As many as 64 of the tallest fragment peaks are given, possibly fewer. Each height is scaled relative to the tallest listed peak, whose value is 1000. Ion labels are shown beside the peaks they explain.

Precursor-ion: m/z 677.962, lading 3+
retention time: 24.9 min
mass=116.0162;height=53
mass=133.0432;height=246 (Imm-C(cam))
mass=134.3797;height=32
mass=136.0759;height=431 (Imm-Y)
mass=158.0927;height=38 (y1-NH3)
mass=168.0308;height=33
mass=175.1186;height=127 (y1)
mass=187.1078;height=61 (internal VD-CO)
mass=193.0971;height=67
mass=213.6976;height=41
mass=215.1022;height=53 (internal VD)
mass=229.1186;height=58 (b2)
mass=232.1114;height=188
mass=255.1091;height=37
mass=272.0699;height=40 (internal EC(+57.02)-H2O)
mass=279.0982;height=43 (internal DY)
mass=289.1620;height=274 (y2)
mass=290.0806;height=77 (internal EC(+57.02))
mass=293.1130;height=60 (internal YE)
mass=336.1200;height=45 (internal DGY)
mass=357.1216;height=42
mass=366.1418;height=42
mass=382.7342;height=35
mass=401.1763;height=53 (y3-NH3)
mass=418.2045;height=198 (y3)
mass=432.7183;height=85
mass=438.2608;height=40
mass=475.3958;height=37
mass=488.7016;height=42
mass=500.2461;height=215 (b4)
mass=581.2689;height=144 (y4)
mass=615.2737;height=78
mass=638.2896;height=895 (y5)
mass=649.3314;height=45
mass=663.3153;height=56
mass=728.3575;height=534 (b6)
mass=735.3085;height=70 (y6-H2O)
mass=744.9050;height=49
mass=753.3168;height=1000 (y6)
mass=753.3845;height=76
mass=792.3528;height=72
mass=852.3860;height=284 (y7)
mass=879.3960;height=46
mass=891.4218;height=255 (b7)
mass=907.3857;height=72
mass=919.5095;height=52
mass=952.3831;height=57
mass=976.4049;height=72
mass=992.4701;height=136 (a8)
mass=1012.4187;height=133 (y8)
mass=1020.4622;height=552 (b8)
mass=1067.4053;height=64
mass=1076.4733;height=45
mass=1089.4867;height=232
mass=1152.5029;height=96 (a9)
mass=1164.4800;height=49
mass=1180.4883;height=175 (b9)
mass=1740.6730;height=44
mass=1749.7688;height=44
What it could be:
  LN(+0.98)DRLDYEC(+57.02)VDGYENR (confidence 95%)
PTMs: deamidation on N2 and carbamidomethylation on C9; Calculated monoisotopic mass: 2030.8640 Da; Bond coverage: 12 of 15; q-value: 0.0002; Measured neutral mass: 2030.864 Da; Stretches of unproven order: L1-N2, D3-R4, L5-D6

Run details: The proteins had been digested by trypsin. Spectra from Q Exactive.